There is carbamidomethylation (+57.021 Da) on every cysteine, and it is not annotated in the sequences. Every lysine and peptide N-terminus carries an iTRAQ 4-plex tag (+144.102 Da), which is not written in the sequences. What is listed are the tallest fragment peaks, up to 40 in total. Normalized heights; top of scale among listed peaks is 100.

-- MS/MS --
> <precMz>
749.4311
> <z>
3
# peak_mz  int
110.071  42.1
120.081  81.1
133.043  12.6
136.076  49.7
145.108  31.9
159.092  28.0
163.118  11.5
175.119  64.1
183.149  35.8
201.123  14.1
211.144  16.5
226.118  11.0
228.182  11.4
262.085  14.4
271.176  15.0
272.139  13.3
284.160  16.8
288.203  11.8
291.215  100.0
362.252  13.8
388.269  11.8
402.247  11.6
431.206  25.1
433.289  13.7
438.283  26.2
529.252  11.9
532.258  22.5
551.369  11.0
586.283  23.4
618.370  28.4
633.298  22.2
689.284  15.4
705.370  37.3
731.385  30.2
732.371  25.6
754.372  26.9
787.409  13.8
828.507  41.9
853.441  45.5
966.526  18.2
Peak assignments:
y1	291.215
y2	362.252
y3	433.289
y5	618.370
y7	828.507
b3	586.283
b5	754.372
b6	853.441
b7	966.526
immonium F	120.081
cleaved tag	145.108
Likeliest peptide: FM(+15.99)FPAVIIEPIPIGQAAK
Estimated probability: 0.99
Close rivals: -
Mods: oxidation on M2 | Molecular formula: C102[13C]6H172N22[15N]2O25S | Theoretical neutral mass: 2245.2788 Da | Precursor error: -3.3 ppm | Bond coverage: 9 of 17 | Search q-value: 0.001 | Taxon: Mus musculus | Precursor neutral mass: 2245.271 Da

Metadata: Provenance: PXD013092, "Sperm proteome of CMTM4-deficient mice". Taxon: Mus musculus. Experimental condition: material: sperm; itraq mix: Cmtm4 knockout and wild type. Protease for the digest: trypsin. Acquisition was done on Q Exactive.